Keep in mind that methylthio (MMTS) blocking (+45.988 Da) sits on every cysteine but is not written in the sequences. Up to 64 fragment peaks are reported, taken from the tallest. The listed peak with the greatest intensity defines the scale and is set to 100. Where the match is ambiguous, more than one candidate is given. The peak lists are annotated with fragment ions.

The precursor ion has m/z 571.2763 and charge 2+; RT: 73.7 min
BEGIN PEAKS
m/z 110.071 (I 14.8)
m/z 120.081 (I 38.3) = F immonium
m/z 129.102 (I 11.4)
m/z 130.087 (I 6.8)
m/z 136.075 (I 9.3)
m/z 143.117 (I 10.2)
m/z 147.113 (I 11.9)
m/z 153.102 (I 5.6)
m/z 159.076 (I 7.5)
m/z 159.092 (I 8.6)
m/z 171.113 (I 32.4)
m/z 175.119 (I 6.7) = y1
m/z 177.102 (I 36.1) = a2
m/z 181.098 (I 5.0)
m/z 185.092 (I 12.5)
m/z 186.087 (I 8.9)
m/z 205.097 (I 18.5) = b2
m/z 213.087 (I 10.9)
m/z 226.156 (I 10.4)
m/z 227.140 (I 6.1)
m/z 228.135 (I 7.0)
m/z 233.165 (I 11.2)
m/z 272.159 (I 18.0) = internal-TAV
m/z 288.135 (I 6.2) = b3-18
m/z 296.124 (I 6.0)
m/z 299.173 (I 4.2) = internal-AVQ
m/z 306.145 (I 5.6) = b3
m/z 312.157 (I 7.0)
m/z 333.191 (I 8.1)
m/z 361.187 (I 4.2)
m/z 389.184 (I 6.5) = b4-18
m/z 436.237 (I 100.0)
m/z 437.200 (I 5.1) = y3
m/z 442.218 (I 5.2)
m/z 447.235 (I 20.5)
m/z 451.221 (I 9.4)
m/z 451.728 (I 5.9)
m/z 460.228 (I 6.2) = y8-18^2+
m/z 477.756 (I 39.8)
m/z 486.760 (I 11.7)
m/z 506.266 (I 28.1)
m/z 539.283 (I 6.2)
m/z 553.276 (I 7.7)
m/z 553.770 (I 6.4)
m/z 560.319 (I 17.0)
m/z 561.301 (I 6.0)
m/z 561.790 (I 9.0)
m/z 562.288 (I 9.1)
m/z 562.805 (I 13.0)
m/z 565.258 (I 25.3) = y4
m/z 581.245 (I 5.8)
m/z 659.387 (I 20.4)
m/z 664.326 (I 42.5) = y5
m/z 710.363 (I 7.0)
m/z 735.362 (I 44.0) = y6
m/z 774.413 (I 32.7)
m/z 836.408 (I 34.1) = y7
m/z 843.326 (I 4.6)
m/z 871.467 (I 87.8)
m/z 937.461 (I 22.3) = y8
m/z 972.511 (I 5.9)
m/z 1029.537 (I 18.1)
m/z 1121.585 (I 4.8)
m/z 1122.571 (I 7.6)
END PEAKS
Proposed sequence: GFTTAVQCLR (prob. 99%)
Calculated mass: 1140.5420 Da | Error: -3.4 ppm | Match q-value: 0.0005 | Species: Rattus norvegicus | Precursor neutral mass: 1140.538 Da | Order not shown by the fragments: G1-F2, C8-L9

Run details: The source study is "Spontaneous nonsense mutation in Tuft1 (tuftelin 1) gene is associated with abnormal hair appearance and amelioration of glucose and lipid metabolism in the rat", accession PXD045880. organism=Rattus norvegicus. Experimental condition: strain: BXH6 recombinant inbred; material: liver; genotype: Tuft1 nonsense mutant. Cleavage enzyme: trypsin. The spectra come from Orbitrap Exploris 480, and fragmentation was by HCD.